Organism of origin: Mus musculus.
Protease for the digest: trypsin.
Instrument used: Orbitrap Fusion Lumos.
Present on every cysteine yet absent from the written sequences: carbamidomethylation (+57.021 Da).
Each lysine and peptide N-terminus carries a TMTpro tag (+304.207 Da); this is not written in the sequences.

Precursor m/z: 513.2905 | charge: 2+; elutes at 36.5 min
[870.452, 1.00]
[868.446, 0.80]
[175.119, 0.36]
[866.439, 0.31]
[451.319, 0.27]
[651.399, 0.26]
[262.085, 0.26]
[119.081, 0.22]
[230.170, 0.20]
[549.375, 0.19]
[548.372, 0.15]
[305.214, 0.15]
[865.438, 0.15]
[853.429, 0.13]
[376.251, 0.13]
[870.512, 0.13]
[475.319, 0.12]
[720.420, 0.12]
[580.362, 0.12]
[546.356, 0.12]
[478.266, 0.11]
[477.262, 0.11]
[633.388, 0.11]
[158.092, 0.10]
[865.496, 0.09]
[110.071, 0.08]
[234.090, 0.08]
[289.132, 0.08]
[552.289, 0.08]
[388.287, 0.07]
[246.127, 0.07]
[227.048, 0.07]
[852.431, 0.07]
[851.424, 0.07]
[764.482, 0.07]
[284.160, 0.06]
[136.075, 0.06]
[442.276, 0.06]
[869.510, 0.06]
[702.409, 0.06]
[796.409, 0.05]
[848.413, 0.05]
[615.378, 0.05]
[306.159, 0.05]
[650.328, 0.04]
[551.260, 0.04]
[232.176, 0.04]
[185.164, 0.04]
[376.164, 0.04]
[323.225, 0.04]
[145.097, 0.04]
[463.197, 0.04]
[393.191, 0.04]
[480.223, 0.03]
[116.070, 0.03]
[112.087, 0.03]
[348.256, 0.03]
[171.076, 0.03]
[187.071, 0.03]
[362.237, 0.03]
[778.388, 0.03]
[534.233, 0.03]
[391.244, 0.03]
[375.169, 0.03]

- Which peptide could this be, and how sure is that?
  {"AVASSMR": 0.99}

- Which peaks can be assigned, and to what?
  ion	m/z
imm(R-NH3)	112.087
y1-NH3	158.092
y1	175.119
y2-NH3	289.132
intact tag	305.214
y2	306.159
a1	348.256
y3-NH3	376.164
b1	376.251
y3	393.191
y4-NH3	463.197
b2	475.319
y4	480.223
y5-NH3	534.233
b3	546.356
y5	551.260
b4-H2O	615.378
b4	633.388
y6	650.328
b5-H2O	702.409
b5	720.420

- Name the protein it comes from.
  Sorting nexin-7 (Snx7, Q9CY18), residues 171 to 177.